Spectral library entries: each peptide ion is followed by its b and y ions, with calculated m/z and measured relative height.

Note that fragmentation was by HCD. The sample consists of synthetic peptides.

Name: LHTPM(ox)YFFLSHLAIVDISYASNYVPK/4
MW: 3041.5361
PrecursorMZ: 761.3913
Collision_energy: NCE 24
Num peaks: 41
147.113 45 y1
244.166 851 y2
251.150 114 b2
343.234 91 y3
352.198 114 b3
389.708 11 y7 2+
453.713 34 b7 2+
471.240 125 y8 2+
506.297 45 y4
514.756 57 y9 2+
527.247 23 b8 2+
596.316 11 b15 3+
597.321 23 y16 3+
620.340 114 y5
672.354 23 b17 3+
695.834 45 b11 2+
701.364 125 b18 3+
707.372 522 y6
752.376 45 b12 2+
778.409 545 y7
779.398 295 b20 3+
787.895 227 b13 2+
808.408 11 b21 3+
844.437 397 b14 2+
893.971 340 b15 2+
900.777 91 b23 3+
941.473 352 y8
951.485 999 b16 2+
995.536 23 y18 2+
1008.027 238 b17 2+
1028.505 329 y9
1051.543 284 b18 2+
1133.074 23 b19 2+
1141.589 23 y10
1142.604 23 y20 2+
1168.593 57 b20 2+
1212.109 23 b21 2+
1256.616 34 y11
1269.130 45 b22 2+
1350.662 23 b23 2+
1390.661 11 b11

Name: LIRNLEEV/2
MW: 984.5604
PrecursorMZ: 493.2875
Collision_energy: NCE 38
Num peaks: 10
118.086 559 y1
227.175 60 b2
249.163 30 b4 2+
383.277 220 b3
497.319 500 b4
610.404 370 b5
739.446 999 b6
759.400 170 y6
868.489 320 b7
872.484 70 y7

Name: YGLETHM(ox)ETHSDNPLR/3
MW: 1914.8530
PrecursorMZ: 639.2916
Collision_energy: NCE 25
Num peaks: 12
221.092 400 b2
334.176 200 b3
419.712 200 y7 2+
470.236 400 y8 2+
499.299 200 y4
608.259 400 b10 2+
676.804 599 y11 2+
701.358 400 y6
727.328 999 y12 2+
791.849 799 y13 2+
848.391 400 y14 2+
876.902 599 y15 2+